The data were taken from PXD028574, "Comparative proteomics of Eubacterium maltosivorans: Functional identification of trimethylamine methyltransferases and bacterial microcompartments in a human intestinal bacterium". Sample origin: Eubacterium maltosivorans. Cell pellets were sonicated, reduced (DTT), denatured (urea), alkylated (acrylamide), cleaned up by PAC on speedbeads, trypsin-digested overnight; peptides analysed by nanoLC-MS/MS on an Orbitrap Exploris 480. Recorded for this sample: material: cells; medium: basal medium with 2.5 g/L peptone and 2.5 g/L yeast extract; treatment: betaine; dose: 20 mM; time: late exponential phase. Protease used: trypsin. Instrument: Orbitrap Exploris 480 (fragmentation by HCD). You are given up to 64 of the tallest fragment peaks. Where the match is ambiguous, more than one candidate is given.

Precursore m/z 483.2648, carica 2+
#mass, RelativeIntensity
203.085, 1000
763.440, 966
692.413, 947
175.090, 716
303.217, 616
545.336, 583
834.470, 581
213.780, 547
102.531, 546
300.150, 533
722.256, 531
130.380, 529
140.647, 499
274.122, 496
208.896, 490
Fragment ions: y2 (303.217), y4 (545.336), y5 (692.413), y6 (763.440), y7 (834.470), b2 (203.085), b3 (274.122), a2 (175.090)
Proposed sequence: MAAFLEKR
Certainty: very high, 99%
Modified residues: none
Formula: C43H72N12O11S
Calculated monoisotopic mass: 964.5164 Da
Error: -1.4 ppm
Matched intensity: 62%
Bond coverage: 5 of 7
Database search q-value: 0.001
Taxon: Eubacterium maltosivorans
Cleavage: one end was not made by the enzyme